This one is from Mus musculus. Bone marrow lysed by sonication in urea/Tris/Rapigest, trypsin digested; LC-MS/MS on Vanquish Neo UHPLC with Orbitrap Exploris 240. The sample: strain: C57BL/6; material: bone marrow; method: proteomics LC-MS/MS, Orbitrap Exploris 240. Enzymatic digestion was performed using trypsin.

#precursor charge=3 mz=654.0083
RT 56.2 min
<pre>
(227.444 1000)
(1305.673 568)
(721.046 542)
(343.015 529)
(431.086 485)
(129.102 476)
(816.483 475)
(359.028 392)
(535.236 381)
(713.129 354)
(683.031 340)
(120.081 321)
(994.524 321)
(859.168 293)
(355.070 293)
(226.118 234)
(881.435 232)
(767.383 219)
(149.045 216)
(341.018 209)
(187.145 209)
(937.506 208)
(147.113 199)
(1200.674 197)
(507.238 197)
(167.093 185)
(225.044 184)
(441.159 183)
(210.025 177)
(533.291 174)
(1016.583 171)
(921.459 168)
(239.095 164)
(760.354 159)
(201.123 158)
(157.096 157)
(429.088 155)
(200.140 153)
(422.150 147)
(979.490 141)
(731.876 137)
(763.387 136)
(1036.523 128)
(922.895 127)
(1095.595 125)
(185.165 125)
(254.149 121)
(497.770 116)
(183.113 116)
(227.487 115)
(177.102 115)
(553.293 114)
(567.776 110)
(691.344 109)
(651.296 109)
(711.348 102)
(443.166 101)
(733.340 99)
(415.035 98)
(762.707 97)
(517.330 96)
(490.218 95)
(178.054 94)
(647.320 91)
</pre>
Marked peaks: 147.113 [y1], 517.330 [y5], 816.483 [y8], 1016.583 [y10], 1200.674 [y12], 422.150 [b3], 535.236 [b4], 760.354 [b6], 129.102 [y1-18], 177.102 [a1], 507.238 [a4], 120.081 [Imm-F]
Proposed sequence: (cam)-FC(cam)GLPQPSTVGELGTVLK 40%